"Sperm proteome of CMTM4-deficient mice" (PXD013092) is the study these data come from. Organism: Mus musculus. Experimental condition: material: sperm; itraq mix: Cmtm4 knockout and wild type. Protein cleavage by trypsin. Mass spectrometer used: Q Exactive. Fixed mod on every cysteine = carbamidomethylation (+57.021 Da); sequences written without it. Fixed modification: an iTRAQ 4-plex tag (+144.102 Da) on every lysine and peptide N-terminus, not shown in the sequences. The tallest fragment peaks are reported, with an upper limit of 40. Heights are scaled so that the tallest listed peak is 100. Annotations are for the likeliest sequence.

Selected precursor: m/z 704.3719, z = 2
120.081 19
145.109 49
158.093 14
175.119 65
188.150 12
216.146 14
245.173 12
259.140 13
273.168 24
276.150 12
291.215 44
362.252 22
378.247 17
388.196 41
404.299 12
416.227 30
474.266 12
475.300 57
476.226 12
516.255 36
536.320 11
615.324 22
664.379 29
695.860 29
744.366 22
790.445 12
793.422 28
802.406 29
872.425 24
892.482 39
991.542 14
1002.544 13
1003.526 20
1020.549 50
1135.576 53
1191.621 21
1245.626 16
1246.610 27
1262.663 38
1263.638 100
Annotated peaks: 175.119 y1 | 536.320 y4 | 664.379 y5 | 793.422 y6 | 892.482 y7 | 1020.549 y8 | 1135.576 y9 | 273.168 b1 | 388.196 b2 | 516.255 b3 | 615.324 b4 | 744.366 b5 | 872.425 b6 | 158.093 y1-NH3 | 259.140 y2-NH3 | 1002.544 y8-H2O | 1003.526 y8-NH3 | 245.173 a1 | 695.860 p-NH3++ | 120.081 immonium F | 145.109 tag ion
Peptide candidates:
#1 QDQVEQFLTR (prob. 99%)
Mass error: +1.2 ppm
Intensity explained: 55%
Bond coverage: 7 of 9
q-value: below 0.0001
Protein's organism: Mus musculus
Observed mass: 1406.729 Da